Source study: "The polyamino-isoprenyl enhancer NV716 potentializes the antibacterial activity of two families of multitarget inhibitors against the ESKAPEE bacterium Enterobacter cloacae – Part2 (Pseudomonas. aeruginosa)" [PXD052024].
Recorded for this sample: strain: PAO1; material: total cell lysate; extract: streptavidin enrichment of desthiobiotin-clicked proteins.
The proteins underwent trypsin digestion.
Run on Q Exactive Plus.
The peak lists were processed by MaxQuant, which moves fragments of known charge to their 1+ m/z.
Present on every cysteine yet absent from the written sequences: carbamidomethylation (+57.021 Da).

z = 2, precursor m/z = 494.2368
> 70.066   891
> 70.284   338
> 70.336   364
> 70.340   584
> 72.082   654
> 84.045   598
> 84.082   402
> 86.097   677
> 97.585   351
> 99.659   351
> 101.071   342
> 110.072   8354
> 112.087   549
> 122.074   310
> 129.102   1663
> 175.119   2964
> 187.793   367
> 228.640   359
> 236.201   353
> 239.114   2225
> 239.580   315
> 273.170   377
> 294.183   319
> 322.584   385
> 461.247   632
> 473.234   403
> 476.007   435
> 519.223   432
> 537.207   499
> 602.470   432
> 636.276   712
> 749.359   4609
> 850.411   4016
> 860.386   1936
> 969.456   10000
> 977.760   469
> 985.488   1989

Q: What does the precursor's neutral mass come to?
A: A neutral mass of 986.459 Da follows from (m/z − 1.00728) × 2.

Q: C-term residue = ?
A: R = arginine.

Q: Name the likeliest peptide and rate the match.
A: HTLVCSDR, near certain

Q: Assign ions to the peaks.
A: 175.119 [y1], 537.207 [y4], 636.276 [y5], 749.359 [y6], 850.411 [y7], 239.114 [b2], 72.082 [immonium V], 86.097 [immonium L/I], 110.072 [immonium H], 112.087 [immonium R-NH3]

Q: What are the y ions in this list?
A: y1, y4, y5, y6 and y7.

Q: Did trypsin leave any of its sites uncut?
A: No site was missed.

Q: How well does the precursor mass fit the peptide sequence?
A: m/z calculated: 494.2375. Resulting error: -1.3 ppm.